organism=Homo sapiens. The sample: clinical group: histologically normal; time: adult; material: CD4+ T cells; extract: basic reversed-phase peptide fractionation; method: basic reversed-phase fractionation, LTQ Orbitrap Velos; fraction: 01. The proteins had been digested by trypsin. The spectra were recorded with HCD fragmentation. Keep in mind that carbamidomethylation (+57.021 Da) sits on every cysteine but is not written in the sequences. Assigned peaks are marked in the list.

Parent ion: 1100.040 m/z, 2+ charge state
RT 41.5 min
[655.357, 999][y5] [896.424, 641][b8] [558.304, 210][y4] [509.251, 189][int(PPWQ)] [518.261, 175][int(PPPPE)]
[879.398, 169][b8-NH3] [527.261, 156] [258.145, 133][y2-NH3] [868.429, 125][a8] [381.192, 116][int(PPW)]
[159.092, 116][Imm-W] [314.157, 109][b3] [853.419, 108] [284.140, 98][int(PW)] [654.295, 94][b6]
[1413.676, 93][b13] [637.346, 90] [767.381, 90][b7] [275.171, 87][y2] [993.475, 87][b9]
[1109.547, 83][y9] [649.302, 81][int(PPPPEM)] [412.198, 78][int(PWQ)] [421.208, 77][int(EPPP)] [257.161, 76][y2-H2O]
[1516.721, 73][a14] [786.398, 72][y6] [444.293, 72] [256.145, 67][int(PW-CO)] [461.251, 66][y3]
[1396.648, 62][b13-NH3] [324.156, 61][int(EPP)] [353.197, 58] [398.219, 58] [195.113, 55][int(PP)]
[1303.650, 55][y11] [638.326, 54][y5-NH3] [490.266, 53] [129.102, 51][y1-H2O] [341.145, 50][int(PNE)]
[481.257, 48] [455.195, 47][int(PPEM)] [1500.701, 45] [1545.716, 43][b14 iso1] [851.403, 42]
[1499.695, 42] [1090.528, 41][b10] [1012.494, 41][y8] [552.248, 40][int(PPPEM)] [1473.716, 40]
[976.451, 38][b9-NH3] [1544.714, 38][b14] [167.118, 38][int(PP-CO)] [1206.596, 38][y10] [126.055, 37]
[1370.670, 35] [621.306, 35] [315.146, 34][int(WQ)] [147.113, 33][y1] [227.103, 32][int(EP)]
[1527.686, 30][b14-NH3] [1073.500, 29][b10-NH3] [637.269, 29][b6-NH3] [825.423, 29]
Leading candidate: [Carbamyl]-GGRPNEIEPPPPEMPPWQK (very high, 99%)
PTMs: carbamylation on the N-terminus
Monoisotopic mass: 2198.0579 Da
Bond coverage: 13 of 18
Measured neutral mass: 2198.065 Da
Order not shown by the fragments: G1-R3, P4-E6, P12-E13